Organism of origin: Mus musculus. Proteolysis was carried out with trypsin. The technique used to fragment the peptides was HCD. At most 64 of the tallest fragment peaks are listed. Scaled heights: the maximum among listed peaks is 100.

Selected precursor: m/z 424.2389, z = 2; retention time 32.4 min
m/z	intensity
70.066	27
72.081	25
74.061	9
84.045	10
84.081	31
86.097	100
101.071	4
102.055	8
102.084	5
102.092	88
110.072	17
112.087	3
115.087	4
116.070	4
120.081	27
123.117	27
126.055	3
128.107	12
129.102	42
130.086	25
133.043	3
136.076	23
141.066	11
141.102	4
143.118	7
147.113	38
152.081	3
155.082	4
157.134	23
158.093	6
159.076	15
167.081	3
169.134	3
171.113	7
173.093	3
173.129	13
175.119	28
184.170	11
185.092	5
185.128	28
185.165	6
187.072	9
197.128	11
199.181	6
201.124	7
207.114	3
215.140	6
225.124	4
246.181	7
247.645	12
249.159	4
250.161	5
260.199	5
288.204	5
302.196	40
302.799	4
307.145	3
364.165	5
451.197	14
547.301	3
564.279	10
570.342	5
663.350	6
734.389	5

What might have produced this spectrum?
#1 IAVISGC(cam)K, high, 99%

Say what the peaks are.
  147.113 y1
  307.145 y2
  364.165 y3
  451.197 y4
  564.279 y5
  663.350 y6
  734.389 y7
  185.128 b2
  129.102 y1-H2O
  130.086 y1-NH3
  157.134 a2
  72.081 Imm-V
  84.081 Imm-K-NH3
  86.097 Imm-L/I
  133.043 Imm-C(cam)

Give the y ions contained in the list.
y1, y2, y3, y4, y5, y6 and y7.